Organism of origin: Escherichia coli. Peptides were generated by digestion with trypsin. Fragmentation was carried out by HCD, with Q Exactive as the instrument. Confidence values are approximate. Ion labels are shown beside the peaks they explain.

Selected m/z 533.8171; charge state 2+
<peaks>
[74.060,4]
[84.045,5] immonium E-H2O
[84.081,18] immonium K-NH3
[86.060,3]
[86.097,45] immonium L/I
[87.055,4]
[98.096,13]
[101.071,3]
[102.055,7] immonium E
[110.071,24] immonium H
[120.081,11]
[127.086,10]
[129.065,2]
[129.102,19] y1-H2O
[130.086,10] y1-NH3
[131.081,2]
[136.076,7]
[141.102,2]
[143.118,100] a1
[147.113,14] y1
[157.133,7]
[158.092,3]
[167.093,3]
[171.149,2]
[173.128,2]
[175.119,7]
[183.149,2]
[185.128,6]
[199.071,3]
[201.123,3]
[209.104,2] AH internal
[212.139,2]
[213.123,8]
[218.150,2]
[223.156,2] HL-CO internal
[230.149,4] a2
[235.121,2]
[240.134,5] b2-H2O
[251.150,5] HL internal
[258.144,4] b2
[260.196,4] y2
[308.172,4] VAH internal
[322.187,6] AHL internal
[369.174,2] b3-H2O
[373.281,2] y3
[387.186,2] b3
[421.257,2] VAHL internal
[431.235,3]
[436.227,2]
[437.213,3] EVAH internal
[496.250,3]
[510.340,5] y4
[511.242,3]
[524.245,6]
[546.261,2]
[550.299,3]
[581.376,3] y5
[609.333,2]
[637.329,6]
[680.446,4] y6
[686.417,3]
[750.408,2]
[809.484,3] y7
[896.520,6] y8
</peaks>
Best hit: (+57.02)-LSEVAHLLK 90%
Formula: C48H83N13O14 | Matched intensity: 68% | Cleavages seen: 8 of 8 | Species: Escherichia coli | Measured neutral mass: 1065.620 Da | Order taken from the database: none